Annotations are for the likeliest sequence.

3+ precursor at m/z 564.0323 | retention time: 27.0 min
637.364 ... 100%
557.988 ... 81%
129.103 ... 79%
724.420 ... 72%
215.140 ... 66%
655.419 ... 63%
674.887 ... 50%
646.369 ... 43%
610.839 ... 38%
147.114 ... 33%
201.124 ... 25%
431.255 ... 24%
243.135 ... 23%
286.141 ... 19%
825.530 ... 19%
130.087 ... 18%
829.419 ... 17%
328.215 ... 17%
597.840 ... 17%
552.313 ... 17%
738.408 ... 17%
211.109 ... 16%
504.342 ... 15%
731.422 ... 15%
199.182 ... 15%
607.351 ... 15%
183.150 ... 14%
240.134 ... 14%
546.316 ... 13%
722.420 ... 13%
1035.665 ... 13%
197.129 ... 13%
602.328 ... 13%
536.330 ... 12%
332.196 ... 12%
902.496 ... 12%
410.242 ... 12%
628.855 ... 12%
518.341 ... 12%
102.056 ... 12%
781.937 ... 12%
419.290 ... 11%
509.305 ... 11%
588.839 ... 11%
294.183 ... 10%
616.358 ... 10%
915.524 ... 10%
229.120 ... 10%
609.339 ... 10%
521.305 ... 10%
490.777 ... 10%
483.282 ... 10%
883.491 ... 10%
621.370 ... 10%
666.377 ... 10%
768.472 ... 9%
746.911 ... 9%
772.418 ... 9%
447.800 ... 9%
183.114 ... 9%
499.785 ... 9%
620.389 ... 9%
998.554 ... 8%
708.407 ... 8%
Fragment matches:
mz,ion
147.11,y1+ +K
825.53,y9+
655.42,b6+
328.22,b6++
1035.67,b10+
518.34,b10++
129.10,y1-H2O+
130.09,y1-NH3+
Sequence: SRIGKLPIGIPGGVVVK
Posterior probability: 0.90
Modified residues: none; Formula: C78H140N22O19; Monoisotopic mass: 1689.0665 Da; Mass error: +5.1 ppm; Backbone bonds with an ion: 4 of 16; From protein: Large ribosomal subunit protein uL6 (rplF, A0A8S0XAN4); Residues: 2-18; Organism: Acididesulfobacillus acetoxydans

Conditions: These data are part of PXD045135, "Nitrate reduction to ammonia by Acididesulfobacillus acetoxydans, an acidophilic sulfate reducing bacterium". Sample organism: Acididesulfobacillus acetoxydans. Protease used: trypsin. Measured on Orbitrap Exploris 480 (HCD).